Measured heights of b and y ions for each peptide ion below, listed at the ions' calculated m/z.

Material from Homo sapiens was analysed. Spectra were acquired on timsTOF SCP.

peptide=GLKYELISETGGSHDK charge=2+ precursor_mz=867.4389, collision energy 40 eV
704.398 | 100 <b6>; 1030.480 | 84 <y10>; 462.271 | 81 <b4>; 591.314 | 79 <b5>; 917.396 | 79 <y9>; 600.274 | 36 <y6>

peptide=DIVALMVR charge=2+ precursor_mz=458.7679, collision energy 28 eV
688.417 | 100 <y6>; 405.228 | 88 <y3>; 328.187 | 84 <b3>; 518.312 | 79 <y4>; 399.224 | 70 <b4>; 589.349 | 61 <y5>

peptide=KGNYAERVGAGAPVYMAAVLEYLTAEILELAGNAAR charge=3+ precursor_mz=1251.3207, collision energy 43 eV
488.258 | 100 <y5>; 488.254 | 94 <b9++>; 914.505 | 94 <y9>; 1027.589 | 62 <y10>; 672.379 | 56 <y7>; 1328.717 | 55 <y13>; 559.295 | 51 <y6>; 431.236 | 49 <y4>
767.394 | 46 <b15++>; 801.421 | 46 <y8>

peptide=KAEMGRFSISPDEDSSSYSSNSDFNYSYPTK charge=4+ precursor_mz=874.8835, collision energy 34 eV
912.907 | 100 <b17++>; 668.296 | 54 <y11++>; 869.391 | 54 <b16++>; 554.284 | 48 <b10++>; 345.213 | 48 <y3>; 782.359 | 47 <b14++>; 1509.649 | 43 <y13>; 755.328 | 41 <y13++>
994.439 | 41 <b18++>; 836.860 | 38 <y14++>; 758.372 | 38 <y6>; 611.275 | 37 <y10++>; 1037.955 | 34 <b19++>; 923.892 | 34 <y16++>; 872.415 | 33 <y7>; 820.413 | 26 <b7>
454.226 | 24 <b8++>; 1239.522 | 24 <b23++>; 1335.585 | 24 <y11>; 1221.542 | 22 <y10>; 1019.483 | 20 <y8>; 595.309 | 15 <y5>; 1422.617 | 15 <y12>; 508.277 | 14 <y4>
1107.562 | 10 <b10>; 880.376 | 4 <y15++>